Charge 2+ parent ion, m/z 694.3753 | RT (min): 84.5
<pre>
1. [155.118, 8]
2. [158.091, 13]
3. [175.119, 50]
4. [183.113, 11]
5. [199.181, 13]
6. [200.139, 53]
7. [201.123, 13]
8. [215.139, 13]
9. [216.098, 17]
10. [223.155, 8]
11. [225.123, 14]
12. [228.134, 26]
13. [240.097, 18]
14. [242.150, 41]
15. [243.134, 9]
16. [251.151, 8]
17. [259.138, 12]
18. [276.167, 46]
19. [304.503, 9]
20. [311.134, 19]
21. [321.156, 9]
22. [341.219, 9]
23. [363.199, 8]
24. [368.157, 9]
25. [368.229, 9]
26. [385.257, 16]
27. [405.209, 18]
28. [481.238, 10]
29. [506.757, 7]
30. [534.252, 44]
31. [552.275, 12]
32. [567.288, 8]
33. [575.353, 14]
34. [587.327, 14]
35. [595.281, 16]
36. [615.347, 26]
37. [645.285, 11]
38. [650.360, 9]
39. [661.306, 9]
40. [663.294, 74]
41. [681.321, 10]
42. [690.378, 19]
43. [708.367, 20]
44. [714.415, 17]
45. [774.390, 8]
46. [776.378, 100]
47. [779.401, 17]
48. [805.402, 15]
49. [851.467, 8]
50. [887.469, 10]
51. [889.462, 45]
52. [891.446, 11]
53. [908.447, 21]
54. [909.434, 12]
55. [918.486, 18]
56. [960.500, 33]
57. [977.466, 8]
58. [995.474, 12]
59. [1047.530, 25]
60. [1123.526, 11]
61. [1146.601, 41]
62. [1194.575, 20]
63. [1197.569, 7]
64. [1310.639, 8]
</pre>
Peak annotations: y1 = 175.119, y2 = 276.167, y3 = 363.199, y5 = 575.353, y6 = 690.378, y7 = 805.402, y8 = 918.486, y9 = 1047.530, y10 = 1146.601, b2 = 242.150, b3 = 341.219, y1-NH3 = 158.091, y2-NH3 = 259.138, b2-NH3 = 225.123
Ranking:
#1 LQVELDDLVSTR (firm)
Modified residues: none; Error: +0.4 ppm; Matched intensity: 26%; Bond coverage: 9 of 11; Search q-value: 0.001; Stretches of unproven order: L1-Q2, L8-V9

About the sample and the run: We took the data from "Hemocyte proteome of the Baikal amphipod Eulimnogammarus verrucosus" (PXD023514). Descriptive proteome of circulating hemocytes from the Lake Baikal endemic amphipod Eulimnogammarus verrucosus, to catalogue hemocyte proteins including immune-related ones. Two protein extracts were prepared, one with and one without SDS to improve membrane protein recovery, each measured in three technical replicates. Sample details: organism: Eulimnogammarus verrucosus; material: hemocytes. Protein digestion was performed with trypsin. The instrument in this experiment was Q Exactive.